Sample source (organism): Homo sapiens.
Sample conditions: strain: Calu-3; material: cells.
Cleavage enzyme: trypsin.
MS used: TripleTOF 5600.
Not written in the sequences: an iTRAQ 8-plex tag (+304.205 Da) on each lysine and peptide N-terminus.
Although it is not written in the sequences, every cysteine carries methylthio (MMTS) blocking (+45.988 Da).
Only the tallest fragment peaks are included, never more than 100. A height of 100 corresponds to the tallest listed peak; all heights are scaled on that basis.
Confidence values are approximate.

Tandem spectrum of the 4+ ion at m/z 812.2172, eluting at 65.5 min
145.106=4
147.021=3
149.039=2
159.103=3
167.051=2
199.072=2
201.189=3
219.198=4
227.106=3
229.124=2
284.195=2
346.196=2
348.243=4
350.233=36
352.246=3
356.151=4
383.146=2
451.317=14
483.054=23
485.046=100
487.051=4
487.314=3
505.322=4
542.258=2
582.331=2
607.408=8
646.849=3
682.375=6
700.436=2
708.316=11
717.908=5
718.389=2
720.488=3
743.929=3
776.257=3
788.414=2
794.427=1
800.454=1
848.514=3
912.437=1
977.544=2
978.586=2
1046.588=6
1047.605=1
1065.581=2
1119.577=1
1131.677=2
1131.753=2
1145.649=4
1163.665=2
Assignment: TVPVFESVEAAVLLPEEPVSQLGVK, 90%
Formula: C135[13C]14H245N33[15N]2O44
Share of listed intensity explained: 17%
Measured neutral mass: 3244.840 Da
Order taken from the database: T1-V2, P3-F5, S7-V8, E9-L13, P15-E17, P18-Q21, G23-V24
Identified fragments:
* 451.317 = y1
* 487.314 = b2-H2O
* 505.322 = b2
* 607.408 = y3
* 720.488 = y4
* 743.929 = y11²⁺
* 800.454 = y12²⁺
* 848.514 = b5
* 977.544 = b6
* 1046.588 = b7-H2O
* 1131.677 = y8
* 1145.649 = b8-H2O
* 1163.665 = b8